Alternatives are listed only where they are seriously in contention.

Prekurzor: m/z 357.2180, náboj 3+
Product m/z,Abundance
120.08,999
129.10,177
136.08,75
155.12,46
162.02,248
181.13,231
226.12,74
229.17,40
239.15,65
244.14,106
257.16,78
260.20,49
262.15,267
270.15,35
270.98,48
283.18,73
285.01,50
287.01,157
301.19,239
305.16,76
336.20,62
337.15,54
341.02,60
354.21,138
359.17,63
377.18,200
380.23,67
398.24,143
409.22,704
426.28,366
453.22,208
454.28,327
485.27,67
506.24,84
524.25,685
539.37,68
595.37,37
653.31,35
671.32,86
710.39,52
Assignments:
244.14,b(2)
260.20,y(2)
426.28,a(4)
454.28,b(4)
485.27,y(4)-H2O
Proposed peptide: SRPLLENKL
Reliability: 90%
Modified residues: none
Molecular formula: C47H84N14O14
Monoisotopic mass: 1068.6291 Da
Mass error: +2.8 ppm
Backbone bonds with an ion: 3 of 8
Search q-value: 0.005
Source protein: U2 snRNP-associated SURP motif-containing protein (U2SURP, O15042)
Location: 73-81
Taxon: Homo sapiens
Probably co-isolated: KTAPFDSRF (3+, m/z 356.85): b(3) 301.19, b(4) 398.24, y(3) 409.22, y(4) 524.25, y(5) 671.32

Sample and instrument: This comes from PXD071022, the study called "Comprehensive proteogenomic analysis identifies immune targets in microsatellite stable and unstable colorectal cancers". Sample: Homo sapiens. Sample details: material: primary tumor tissue (colon); clinical group: colorectal adenocarcinoma; extract: HLA class I peptides (W6/32 immunoprecipitation). Prep note: protease digestion skipped. Run on Orbitrap Ascend.